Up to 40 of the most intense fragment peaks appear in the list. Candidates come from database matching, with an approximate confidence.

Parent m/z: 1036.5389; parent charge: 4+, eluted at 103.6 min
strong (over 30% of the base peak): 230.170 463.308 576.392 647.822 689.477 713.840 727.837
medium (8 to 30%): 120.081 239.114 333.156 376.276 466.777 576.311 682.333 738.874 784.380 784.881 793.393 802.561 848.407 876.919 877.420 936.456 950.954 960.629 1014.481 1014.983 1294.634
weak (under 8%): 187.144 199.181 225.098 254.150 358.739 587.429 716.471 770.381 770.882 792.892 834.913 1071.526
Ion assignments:
120.081 → imm(F)
225.098 → internal HS
230.170 → intact tag
239.114 → internal TH
333.156 → internal QGF
358.739 → b2++
376.276 → y1
463.308 → y2
466.777 → b4++
576.392 → y3
587.429 → b1
647.822 → b7++
689.477 → y4
716.471 → b2
727.837 → b8++
784.380 → b9++
784.881 → b9++ 13C
802.561 → y5
848.407 → b10++
876.919 → b11++
877.420 → b11++ 13C
960.629 → y7
1014.481 → b13++
1014.983 → b13++ 13C
1294.634 → b7
First choice: [TMT6plex]-K[TMT6plex]ESESC[Carbamidomethyl]DC[Carbamidomethyl]LQGFQLTHSLGGGTGSGMGTLLISK[TMT6plex] (confidence 0.90)
Chemical formula: C167[13C]12H295N44[15N]3O58S3
Calculated monoisotopic mass: 4142.1055 Da
Error: +5.1 ppm
Explained intensity: 81%
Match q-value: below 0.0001
Precursor neutral mass: 4142.126 Da
Order taken from the database: S3-E4, S5-D7, F12-Q13, L14-M26, G27-T28

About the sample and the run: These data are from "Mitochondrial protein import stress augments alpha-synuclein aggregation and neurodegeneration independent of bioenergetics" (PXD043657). Sample origin: Mus musculus. Mouse model of Parkinson disease expressing A53T alpha-synuclein was compared with the same model carrying a mild mitochondrial protein import clogger (Ant1 mutant). Detergent-insoluble fractions of spinal cord were analysed by TMT proteomics to find co-aggregating mitochondrial proteins. The sample: material: spinal cord, Triton X-100 insoluble fraction; extract: 0.5% Triton X-100 insoluble fraction. Digested with trypsin. The data come from Orbitrap Fusion Lumos.